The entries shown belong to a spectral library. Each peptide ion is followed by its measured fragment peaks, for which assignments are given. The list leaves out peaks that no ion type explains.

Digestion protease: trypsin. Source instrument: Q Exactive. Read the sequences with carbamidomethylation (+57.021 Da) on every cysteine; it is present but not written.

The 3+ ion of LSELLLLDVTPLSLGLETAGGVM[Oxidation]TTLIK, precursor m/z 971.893
935.5286 <100%> = y9
443.2537 <54%> = b4
556.3375 <52%> = b5
330.1675 <48%> = b3
1107.6133 <39%> = y11
669.4226 <34%> = b6
312.1557 <29%> = b3-H2O
201.1236 <29%> = b2
1006.5607 <27%> = y10
280.1659 <27%> = internal-VTP-H2O
243.1342 <27%> = internal-EL
538.3242 <25%> = b5-H2O
1236.6494 <25%> = y12
425.2388 <23%> = b4-H2O
227.1755 <22%> = internal-LL
183.1496 <21%> = internal-PL-CO
298.1764 <18%> = internal-VTP
528.3399 <12%> = a5
474.3303 <12%> = y4
171.1132 <12%> = internal-LG
215.1392 <11%> = internal-TL
782.5016 <11%> = b7
722.4125 <10%> = y6
260.1968 <10%> = y2
1406.7544 <10%> = y14
641.4219 <9%> = a6
1342.7621 <9%> = y14-CH4SO
217.0827 <9%> = internal-SE
199.1806 <9%> = internal-LL-CO
1043.6047 <9%> = y11-CH4SO
897.5362 <9%> = b8
340.2600 <8%> = internal-LLL
197.1287 <8%> = internal-TL-H2O
183.1131 <8%> = b2-H2O
173.1288 <7%> = a2
651.4061 <7%> = b6-H2O
211.1444 <7%> = internal-PL
229.1189 <7%> = internal-LD
415.2552 <7%> = a4
373.2805 <6%> = y3
Estimated confidence: 99%

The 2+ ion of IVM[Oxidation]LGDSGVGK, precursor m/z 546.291
185.1653 <100%> = a2
732.3909 <72%> = y8
619.3077 <62%> = y7
879.4258 <47%> = y9
213.1604 <41%> = b2
447.2581 <41%> = y5
815.4311 <33%> = y9-CH4SO
204.1345 <32%> = y2
233.1317 <31%> = internal-M[Oxidation]L-CO
360.1920 <27%> = b3
247.1114 <19%> = internal-VM[Oxidation]
978.4937 <8%> = y10
261.1275 <6%> = internal-M[Oxidation]L
408.2145 <6%> = y9-CH4SO^2
286.1777 <5%> = y3-NH3
440.2159 <5%> = y9^2
914.4919 <5%> = y10-CH4SO
186.1242 <5%> = y2-H2O
489.7513 <5%> = y10^2
562.2808 <5%> = y6
296.1948 <4%> = b3-CH4SO
Estimated confidence: 99%